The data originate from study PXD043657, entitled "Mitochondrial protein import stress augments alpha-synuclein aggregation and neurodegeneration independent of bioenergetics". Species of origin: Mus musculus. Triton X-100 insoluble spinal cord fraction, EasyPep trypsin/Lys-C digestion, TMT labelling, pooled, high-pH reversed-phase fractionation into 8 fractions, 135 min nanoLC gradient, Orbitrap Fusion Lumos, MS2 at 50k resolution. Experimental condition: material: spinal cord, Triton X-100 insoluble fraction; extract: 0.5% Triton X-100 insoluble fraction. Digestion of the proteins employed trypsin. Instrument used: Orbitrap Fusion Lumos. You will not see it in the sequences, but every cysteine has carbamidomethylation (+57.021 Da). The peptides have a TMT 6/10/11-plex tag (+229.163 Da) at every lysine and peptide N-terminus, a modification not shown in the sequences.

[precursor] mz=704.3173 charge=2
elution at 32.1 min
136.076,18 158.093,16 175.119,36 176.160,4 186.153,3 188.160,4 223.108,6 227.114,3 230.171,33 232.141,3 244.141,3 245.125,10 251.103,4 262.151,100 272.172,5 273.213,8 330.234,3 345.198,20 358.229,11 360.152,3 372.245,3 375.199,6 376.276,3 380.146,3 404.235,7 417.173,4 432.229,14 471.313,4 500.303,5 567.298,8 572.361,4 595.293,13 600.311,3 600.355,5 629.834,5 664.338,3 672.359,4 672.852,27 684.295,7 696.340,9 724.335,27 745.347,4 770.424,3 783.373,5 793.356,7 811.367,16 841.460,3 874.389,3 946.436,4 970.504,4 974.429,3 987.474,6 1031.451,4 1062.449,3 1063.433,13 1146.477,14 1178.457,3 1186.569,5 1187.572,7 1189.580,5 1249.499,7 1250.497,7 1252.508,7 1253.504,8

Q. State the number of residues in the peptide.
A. A total of 10 residues.

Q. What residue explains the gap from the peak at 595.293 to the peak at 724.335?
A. gap=129.042; residue=glutamate (E); residue mass=129.043

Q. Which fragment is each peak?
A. 262.151 (y2), 175.119 (y1), 230.171 (cleaved tag), 724.335 (b4), 345.198 (b1), 136.076 (Y immonium), 811.367 (b5), 158.093 (y1-17), 432.229 (b2), 1146.477 (b8), 1063.433 (y9), 595.293 (b3), 245.125 (y2-17), 696.340 (a4), 567.298 (a3), 684.295 (y6), 404.235 (a2), 793.356 (b5-18), 223.108 (internal SY-28), 783.373 (a5), 417.173 (y4-17), 946.436 (a6), 1031.451 (b7), 251.103 (internal SY), 244.141 (y2-18), 974.429 (b6), 380.146 (internal SYE), 360.152 (y3-17)

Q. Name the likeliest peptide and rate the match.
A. DSYESYGN(deam)SR - confident, 99%

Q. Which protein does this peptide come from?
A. RNA-binding motif protein, X chromosome (Rbmx, Q9WV02), residues 283 to 292; the same sequence is also encoded elsewhere (other genes: 2).

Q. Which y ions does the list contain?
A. y1, y2, y6 and y9.

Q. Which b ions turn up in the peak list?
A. b1, b2, b3, b4, b5, b6, b7 and b8.

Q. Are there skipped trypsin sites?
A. The peptide contains none.